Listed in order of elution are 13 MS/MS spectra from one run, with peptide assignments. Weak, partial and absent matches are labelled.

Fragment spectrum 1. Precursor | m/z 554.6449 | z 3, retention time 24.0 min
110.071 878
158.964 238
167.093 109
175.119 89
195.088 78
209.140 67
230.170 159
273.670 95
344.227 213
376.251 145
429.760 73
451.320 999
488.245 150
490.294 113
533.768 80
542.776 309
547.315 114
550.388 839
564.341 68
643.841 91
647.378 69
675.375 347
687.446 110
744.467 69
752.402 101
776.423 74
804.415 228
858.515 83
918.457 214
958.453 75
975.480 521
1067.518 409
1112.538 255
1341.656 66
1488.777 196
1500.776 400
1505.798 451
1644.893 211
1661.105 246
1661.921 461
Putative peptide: [TMTpro]-ANGQENGHVK[TMTpro] (99%)
Modified residues: a TMTpro tag on the N-terminus and a TMTpro tag on K10; Formula: C58[13C]14H118N18[15N]4O22; Mass error: -0.8 ppm; Explained intensity: 65%; Bonds covered: 9 of 9; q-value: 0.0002
Peaks accounted for: 451.32 is y(1) | 550.39 is y(2) | 687.45 is y(3) | 344.23 is y(3)++ | 744.47 is y(4) | 858.52 is y(5) | 429.76 is y(5)++ | 643.84 is y(9)++ | 376.25 is b(1) | 490.29 is b(2) | 547.32 is b(3) | 675.38 is b(4) | 804.42 is b(5) | 918.46 is b(6) | 975.48 is b(7) | 1112.54 is b(8) | 958.45 is b(7)-NH3 | 647.38 is a(4) | 776.42 is a(5) | 1661.92 is parent | 167.09 is internal-GH-CO | 195.09 is internal-GH | 110.07 is immonium H

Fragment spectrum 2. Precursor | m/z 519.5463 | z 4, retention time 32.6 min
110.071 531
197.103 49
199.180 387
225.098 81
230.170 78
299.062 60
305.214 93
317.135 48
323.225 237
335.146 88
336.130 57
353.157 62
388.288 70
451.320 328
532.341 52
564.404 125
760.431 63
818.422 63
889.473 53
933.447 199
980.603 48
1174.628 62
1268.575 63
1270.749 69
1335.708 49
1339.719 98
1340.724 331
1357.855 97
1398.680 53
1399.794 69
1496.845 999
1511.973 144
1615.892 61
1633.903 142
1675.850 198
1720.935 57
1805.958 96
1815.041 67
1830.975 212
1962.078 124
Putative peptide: [TMTpro]-LIQSHPESAEDLK[TMTpro] (90%)
Modified residues: a TMTpro tag on the N-terminus and a TMTpro tag on K13; Formula: C79[13C]14H153N19[15N]4O29; Mass error: +0.3 ppm; Explained intensity: 21%; Bonds covered: 3 of 12; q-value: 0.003
Peaks accounted for: 451.32 is y(1) | 564.40 is y(2) | 980.60 is b(6) | 1174.63 is y(8)-H2O | 110.07 is immonium H | 305.21 is whole tag

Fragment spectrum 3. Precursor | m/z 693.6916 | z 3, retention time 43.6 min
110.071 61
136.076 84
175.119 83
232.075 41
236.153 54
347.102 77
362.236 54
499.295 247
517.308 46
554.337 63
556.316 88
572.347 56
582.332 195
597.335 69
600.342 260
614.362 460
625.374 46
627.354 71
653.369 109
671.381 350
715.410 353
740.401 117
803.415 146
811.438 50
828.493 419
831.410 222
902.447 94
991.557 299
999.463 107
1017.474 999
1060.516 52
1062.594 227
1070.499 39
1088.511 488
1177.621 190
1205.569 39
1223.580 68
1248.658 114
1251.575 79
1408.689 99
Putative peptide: [TMTpro]-GHTAC[Carbamidomethyl]ADAYLTPTIQR (99%)
Modified residues: a TMTpro tag on the N-terminus and carbamidomethylation on C5; Formula: C83[13C]7H144N24[15N]2O28S; Mass error: -0.5 ppm; Explained intensity: 92%; Bonds covered: 13 of 15; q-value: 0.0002; Taxon: Rattus norvegicus
Peaks accounted for: 175.12 is y(1) | 517.31 is y(4) | 614.36 is y(5) | 715.41 is y(6) | 828.49 is y(7) | 991.56 is y(8) | 1062.59 is y(9) | 1177.62 is y(10) | 1248.66 is y(11) | 1408.69 is y(12) | 362.24 is b(1) | 499.30 is b(2) | 600.34 is b(3) | 671.38 is b(4) | 831.41 is b(5) | 902.45 is b(6) | 1017.47 is b(7) | 1088.51 is b(8) | 1251.58 is b(9) | 597.34 is y(5)-NH3 | 582.33 is b(3)-H2O | 653.37 is b(4)-H2O | 999.46 is b(7)-H2O | 1070.50 is b(8)-H2O | 572.35 is a(3) | 803.42 is a(5) | 1060.52 is a(8) | 1223.58 is a(9) | 232.08 is internal-AC[Carbamidomethyl] | 347.10 is internal-C[Carbamidomethyl]AD | 110.07 is immonium H | 136.08 is immonium Y

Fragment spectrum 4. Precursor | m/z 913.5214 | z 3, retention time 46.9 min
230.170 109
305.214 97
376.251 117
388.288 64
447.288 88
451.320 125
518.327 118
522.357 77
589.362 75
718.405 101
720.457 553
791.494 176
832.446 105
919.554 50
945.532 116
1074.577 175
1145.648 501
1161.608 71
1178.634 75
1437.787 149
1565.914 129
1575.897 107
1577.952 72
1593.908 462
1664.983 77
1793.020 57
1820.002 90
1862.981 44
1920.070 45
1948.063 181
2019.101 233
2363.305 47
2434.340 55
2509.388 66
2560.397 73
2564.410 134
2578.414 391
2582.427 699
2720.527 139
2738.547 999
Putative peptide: [TMTpro]-AAAAENLESK[TMTpro]PEQAPTAK[TMTpro] (99%)
Modified residues: a TMTpro tag on the N-terminus, a TMTpro tag on K10 and a TMTpro tag on K18; Formula: C101[13C]21H203N25[15N]6O38; Mass error: -0.3 ppm; Explained intensity: 71%; Bonds covered: 15 of 17; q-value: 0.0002; Taxon: Rattus norvegicus
Peaks accounted for: 451.32 is y(1) | 522.36 is y(2) | 720.46 is y(4) | 791.49 is y(5) | 919.55 is y(6) | 1145.65 is y(8) | 1577.95 is y(9) | 1664.98 is y(10) | 2363.31 is y(17) | 376.25 is b(1) | 447.29 is b(2) | 518.33 is b(3) | 589.36 is b(4) | 718.41 is b(5) | 832.45 is b(6) | 945.53 is b(7) | 1074.58 is b(8) | 1161.61 is b(9) | 1593.91 is b(10) | 1820.00 is b(12) | 1948.06 is b(13) | 2019.10 is b(14) | 1575.90 is b(10)-H2O | 1565.91 is a(10) | 1920.07 is a(13) | 2738.55 is parent | 305.21 is whole tag

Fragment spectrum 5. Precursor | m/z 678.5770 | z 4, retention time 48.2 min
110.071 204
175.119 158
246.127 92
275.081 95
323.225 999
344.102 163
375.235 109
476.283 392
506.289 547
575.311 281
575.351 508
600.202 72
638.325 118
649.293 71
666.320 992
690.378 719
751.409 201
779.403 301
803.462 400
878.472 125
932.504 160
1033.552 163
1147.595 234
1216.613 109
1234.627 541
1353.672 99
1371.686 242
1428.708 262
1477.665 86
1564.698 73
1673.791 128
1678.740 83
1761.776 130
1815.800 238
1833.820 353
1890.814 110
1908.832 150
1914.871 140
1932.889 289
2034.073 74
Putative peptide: [TMTpro]-NSC[Carbamidomethyl]IVC[Carbamidomethyl]NMGHSNTEIDVTSLR (99%)
Modified residues: a TMTpro tag on the N-terminus, carbamidomethylation on C3 and carbamidomethylation on C6; Formula: C103[13C]7H184N32[15N]2O39S3; Mass error: -0.3 ppm; Explained intensity: 84%; Bonds covered: 17 of 20; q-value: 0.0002; Taxon: Rattus norvegicus
Peaks accounted for: 175.12 is y(1) | 375.24 is y(3) | 476.28 is y(4) | 575.35 is y(5) | 690.38 is y(6) | 803.46 is y(7) | 932.50 is y(8) | 1033.55 is y(9) | 1147.60 is y(10) | 1234.63 is y(11) | 1371.69 is y(12) | 1428.71 is y(13) | 1673.79 is y(15) | 1833.82 is y(16) | 1932.89 is y(17) | 506.29 is b(2) | 666.32 is b(3) | 779.40 is b(4) | 878.47 is b(5) | 1477.67 is b(10) | 1564.70 is b(11) | 1678.74 is b(12) | 1908.83 is b(14) | 1216.61 is y(11)-H2O | 1353.67 is y(12)-H2O | 1815.80 is y(16)-H2O | 1914.87 is y(17)-H2O | 649.29 is b(3)-NH3 | 1761.78 is b(13)-H2O | 1890.81 is b(14)-H2O | 638.33 is a(3) | 751.41 is a(4) | 275.08 is internal-C[Carbamidomethyl]N | 110.07 is immonium H

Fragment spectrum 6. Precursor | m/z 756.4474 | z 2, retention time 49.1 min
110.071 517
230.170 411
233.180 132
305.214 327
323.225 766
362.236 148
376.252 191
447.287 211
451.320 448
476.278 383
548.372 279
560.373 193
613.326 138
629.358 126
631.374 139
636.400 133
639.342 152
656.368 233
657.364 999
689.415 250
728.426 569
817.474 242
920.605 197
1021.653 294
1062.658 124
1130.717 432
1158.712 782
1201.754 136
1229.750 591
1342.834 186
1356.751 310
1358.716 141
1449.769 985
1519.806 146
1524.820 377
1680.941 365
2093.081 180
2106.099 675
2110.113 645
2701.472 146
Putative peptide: [TMTpro]-TALEGEVGK[TMTpro] (55%)
Peaks accounted for: 451.32 is y(1) | 305.21 is whole tag

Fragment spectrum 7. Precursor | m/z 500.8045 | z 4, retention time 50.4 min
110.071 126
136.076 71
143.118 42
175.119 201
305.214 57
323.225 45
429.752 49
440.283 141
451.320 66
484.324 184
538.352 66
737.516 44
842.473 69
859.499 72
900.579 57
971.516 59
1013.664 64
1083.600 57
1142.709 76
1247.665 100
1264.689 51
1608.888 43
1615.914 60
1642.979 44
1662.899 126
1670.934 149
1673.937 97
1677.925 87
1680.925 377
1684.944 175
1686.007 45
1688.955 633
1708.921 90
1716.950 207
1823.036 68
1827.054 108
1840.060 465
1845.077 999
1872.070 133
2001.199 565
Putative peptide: [TMTpro]-K[TMTpro]YLESMRPVLR (90%)
Modified residues: a TMTpro tag on the N-terminus and a TMTpro tag on K1; Formula: C78[13C]14H156N20[15N]4O22S; Mass error: -0.4 ppm; Explained intensity: 14%; Bonds covered: 6 of 10; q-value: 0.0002; Taxon: Rattus norvegicus
Peaks accounted for: 175.12 is y(1) | 484.32 is y(4) | 429.75 is y(7)++ | 737.52 is b(1) | 900.58 is b(2) | 1013.66 is b(3) | 1142.71 is b(4) | 1083.60 is y(9)-NH3 | 136.08 is immonium Y | 305.21 is whole tag

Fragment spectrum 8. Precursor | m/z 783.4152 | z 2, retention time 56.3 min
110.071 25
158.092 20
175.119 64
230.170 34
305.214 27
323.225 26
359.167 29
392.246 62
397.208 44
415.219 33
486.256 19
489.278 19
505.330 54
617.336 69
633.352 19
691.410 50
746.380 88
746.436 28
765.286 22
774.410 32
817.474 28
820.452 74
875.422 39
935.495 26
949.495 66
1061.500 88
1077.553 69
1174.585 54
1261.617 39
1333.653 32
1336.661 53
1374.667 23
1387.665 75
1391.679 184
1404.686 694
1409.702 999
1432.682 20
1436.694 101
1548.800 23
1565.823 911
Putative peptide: [TMTpro]-SIWEEQINSR (99%)
Modified residues: a TMTpro tag on the N-terminus; Formula: C62[13C]7H109N17[15N]2O22; Mass error: -0.7 ppm; Explained intensity: 42%; Bonds covered: 7 of 9; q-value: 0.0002; Taxon: Rattus norvegicus
Peaks accounted for: 175.12 is y(1) | 489.28 is y(4) | 617.34 is y(5) | 746.38 is y(6) | 875.42 is y(7) | 1061.50 is y(8) | 1174.59 is y(9) | 392.25 is b(1) | 505.33 is b(2) | 691.41 is b(3) | 820.45 is b(4) | 949.50 is b(5) | 1077.55 is b(6) | 158.09 is y(1)-NH3 | 359.17 is y(3)-NH3 | 774.41 is parent-H2O++ | 1565.82 is parent | 305.21 is whole tag

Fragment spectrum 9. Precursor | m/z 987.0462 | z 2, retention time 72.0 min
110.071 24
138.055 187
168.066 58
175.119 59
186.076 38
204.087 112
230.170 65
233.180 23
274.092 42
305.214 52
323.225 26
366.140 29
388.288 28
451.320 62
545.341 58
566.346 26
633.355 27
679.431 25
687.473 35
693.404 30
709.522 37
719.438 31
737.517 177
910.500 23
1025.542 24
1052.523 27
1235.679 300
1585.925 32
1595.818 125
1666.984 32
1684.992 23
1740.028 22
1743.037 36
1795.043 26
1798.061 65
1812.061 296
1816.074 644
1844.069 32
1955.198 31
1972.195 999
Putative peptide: [TMTpro]-EFGEEALNSLQK[TMTpro] (60%)
Peaks accounted for: 451.32 is y(1) | 305.21 is whole tag

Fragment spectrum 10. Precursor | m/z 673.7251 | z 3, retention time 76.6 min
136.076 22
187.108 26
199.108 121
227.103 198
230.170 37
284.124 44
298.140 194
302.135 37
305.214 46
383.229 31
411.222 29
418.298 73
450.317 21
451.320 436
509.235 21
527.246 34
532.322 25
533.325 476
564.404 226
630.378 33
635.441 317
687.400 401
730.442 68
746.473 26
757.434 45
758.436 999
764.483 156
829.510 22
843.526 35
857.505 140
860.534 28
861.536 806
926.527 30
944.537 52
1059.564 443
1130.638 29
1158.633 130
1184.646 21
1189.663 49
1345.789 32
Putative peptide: [TMTpro]-LDPGAVSDVPEAIK[TMTpro] (99%)
Modified residues: a TMTpro tag on the N-terminus and a TMTpro tag on K14; Formula: C78[13C]14H153N17[15N]4O28; Mass error: -0.5 ppm; Explained intensity: 94%; Bonds covered: 13 of 13; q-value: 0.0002
Peaks accounted for: 451.32 is y(1) | 564.40 is y(2) | 635.44 is y(3) | 764.48 is y(4) | 861.54 is y(5) | 418.30 is b(1) | 533.33 is b(2) | 630.38 is b(3) | 687.40 is b(4) | 758.44 is b(5) | 857.51 is b(6) | 944.54 is b(7) | 1059.56 is b(8) | 1158.63 is b(9) | 746.47 is y(4)-H2O | 843.53 is y(5)-H2O | 926.53 is b(7)-H2O | 730.44 is a(5) | 829.51 is a(6) | 1130.64 is a(9) | 187.11 is internal-VS | 199.11 is internal-PE-CO | 227.10 is internal-PE | 284.12 is internal-VSD-H2O | 298.14 is internal-PEA | 302.14 is internal-VSD | 411.22 is internal-PEAI | 527.25 is internal-PGAVSD | 305.21 is whole tag

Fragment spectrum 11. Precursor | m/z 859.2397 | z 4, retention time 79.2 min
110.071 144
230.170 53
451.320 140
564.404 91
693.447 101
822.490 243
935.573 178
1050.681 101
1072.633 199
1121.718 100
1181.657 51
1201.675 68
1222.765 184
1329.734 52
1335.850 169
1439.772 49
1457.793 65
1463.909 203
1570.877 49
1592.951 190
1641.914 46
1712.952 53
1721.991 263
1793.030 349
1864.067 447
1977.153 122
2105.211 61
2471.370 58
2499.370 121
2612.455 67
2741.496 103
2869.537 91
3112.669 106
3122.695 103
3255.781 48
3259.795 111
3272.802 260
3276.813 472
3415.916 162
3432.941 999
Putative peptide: [TMTpro]-AK[TMTpro]LEATLQEEAAIQQEHLEELK[TMTpro] (99%)
Modified residues: a TMTpro tag on the N-terminus, a TMTpro tag on K2 and a TMTpro tag on K22; Formula: C133[13C]21H256N32[15N]6O48; Mass error: +0.3 ppm; Explained intensity: 63%; Bonds covered: 18 of 21; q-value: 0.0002; Taxon: Rattus norvegicus
Peaks accounted for: 451.32 is y(1) | 564.40 is y(2) | 693.45 is y(3) | 822.49 is y(4) | 935.57 is y(5) | 1072.63 is y(6) | 1201.68 is y(7) | 1329.73 is y(8) | 1457.79 is y(9) | 1570.88 is y(10) | 1641.91 is y(11) | 1712.95 is y(12) | 1050.68 is b(4) | 1121.72 is b(5) | 1222.77 is b(6) | 1335.85 is b(7) | 1463.91 is b(8) | 1592.95 is b(9) | 1721.99 is b(10) | 1793.03 is b(11) | 1864.07 is b(12) | 1977.15 is b(13) | 2105.21 is b(14) | 1181.66 is b(16)++ | 2499.37 is b(17) | 2612.46 is b(18) | 2741.50 is b(19) | 1439.77 is y(9)-H2O | 2471.37 is a(17) | 110.07 is immonium H

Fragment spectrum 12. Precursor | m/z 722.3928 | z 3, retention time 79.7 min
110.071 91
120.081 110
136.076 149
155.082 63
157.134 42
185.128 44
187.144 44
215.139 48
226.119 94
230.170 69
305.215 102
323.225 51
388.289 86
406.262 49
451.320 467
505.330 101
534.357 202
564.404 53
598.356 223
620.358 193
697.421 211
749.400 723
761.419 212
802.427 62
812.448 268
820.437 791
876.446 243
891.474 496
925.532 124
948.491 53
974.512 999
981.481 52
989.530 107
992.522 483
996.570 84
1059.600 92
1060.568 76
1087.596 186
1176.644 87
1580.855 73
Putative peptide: [TMTpro]-TVDEAATLALDYM[Oxidation]K[TMTpro] (99%)
Modified residues: a TMTpro tag on the N-terminus, oxidation on M13 and a TMTpro tag on K14; Formula: C83[13C]14H159N17[15N]4O31S; Mass error: -0.8 ppm; Explained intensity: 88%; Bonds covered: 13 of 13; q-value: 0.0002; Taxon: Rattus norvegicus
Peaks accounted for: 451.32 is y(1) | 598.36 is y(2) | 761.42 is y(3) | 876.45 is y(4) | 989.53 is y(5) | 1060.57 is y(6) | 406.26 is b(1) | 505.33 is b(2) | 620.36 is b(3) | 749.40 is b(4) | 820.44 is b(5) | 891.47 is b(6) | 992.52 is b(7) | 1176.64 is b(9) | 534.36 is y(2)-CH4SO | 697.42 is y(3)-CH4SO | 812.45 is y(4)-CH4SO | 925.53 is y(5)-CH4SO | 996.57 is y(6)-CH4SO | 802.43 is b(5)-H2O | 974.51 is b(7)-H2O | 1087.60 is b(8)-H2O | 157.13 is internal-LA-CO | 185.13 is internal-LA | 187.14 is internal-TL-CO | 215.14 is internal-TL | 136.08 is immonium Y | 305.22 is whole tag

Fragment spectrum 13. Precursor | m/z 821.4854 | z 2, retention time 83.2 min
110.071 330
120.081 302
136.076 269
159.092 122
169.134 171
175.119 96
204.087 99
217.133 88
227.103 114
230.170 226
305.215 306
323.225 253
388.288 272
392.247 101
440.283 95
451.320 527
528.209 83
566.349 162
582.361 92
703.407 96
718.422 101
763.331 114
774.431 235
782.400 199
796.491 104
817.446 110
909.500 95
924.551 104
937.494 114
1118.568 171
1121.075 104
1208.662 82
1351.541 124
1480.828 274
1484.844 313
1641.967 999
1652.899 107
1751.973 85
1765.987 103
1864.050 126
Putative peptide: [TMTpro]-NWIQTIMK[TMTpro] (90%)
Modified residues: a TMTpro tag on the N-terminus and a TMTpro tag on K8; Formula: C63[13C]14H126N14[15N]4O18S; Mass error: -0.4 ppm; Explained intensity: 32%; Bonds covered: 4 of 7; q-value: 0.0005; Taxon: Rattus norvegicus
Peaks accounted for: 451.32 is y(1) | 582.36 is y(2) | 796.49 is y(4) | 924.55 is y(5) | 718.42 is b(3) | 1641.97 is parent | 159.09 is immonium W | 305.22 is whole tag

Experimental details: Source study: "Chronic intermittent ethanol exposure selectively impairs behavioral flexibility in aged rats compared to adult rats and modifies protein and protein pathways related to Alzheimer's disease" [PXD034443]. In terms of species, the sample is from Rattus norvegicus. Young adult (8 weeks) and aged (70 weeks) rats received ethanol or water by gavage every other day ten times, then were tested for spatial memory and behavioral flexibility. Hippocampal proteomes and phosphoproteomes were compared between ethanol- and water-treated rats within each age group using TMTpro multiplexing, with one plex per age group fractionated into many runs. The protein sample was treated with trypsin for digestion. Data were collected on Q Exactive HF.